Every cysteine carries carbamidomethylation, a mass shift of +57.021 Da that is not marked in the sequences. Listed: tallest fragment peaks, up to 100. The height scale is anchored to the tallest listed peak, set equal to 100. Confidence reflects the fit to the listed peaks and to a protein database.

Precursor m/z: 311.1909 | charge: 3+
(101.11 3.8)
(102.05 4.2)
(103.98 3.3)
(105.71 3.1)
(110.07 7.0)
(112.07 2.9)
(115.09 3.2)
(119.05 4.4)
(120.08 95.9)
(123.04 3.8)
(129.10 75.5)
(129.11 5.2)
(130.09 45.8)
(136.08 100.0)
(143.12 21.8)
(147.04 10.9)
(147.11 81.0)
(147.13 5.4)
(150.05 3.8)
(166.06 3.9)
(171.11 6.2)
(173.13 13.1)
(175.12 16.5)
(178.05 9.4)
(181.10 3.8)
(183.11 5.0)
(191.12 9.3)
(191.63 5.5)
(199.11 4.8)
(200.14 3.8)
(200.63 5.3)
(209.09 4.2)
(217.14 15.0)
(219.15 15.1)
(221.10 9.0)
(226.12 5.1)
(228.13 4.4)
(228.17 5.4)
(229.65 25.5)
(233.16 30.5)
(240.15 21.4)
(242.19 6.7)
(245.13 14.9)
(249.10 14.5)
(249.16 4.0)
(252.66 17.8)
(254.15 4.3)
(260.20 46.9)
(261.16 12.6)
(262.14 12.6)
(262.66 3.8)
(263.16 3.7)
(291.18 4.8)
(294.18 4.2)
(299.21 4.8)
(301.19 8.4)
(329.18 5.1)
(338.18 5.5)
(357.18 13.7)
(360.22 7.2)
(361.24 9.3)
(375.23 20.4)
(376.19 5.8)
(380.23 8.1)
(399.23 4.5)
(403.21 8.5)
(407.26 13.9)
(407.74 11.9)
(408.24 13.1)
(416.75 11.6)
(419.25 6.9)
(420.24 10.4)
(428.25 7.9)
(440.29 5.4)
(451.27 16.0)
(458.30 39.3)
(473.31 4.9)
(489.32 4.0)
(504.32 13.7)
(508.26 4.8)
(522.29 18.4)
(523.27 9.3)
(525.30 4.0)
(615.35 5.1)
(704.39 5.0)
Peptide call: VKAEPFIK (0.99)
Modified residues: none
Chemical formula: C45H74N10O11
Precursor mass error: -3.2 ppm
Share of listed intensity explained: 42%
Cleavages seen: 7 of 7
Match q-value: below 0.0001
Order not fixed by the main ion series: none
What each peak is: 101.11: Imm-K, 102.05: Imm-E, 120.08: Imm-F, 129.10: y1-H2O, 130.09: y1-NH3, 147.11: y1, 228.17: b2, 242.19: y2-H2O, 252.66: y4²⁺, 254.15: b5-H2O²⁺, 260.20: y2, 263.16: b5²⁺, 299.21: b3, 329.18: int KAE, 407.26: y3, 407.74: y7-H2O²⁺, 408.24: y7-NH3²⁺, 416.75: y7²⁺, 428.25: b4, 504.32: y4, 525.30: b5, 615.35: y5-H2O, 704.39: y6

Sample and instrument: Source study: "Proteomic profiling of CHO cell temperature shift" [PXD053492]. The material is from Cricetulus griseus. Protein cleavage by trypsin. Spectra were recorded on Orbitrap Eclipse using HCD fragmentation.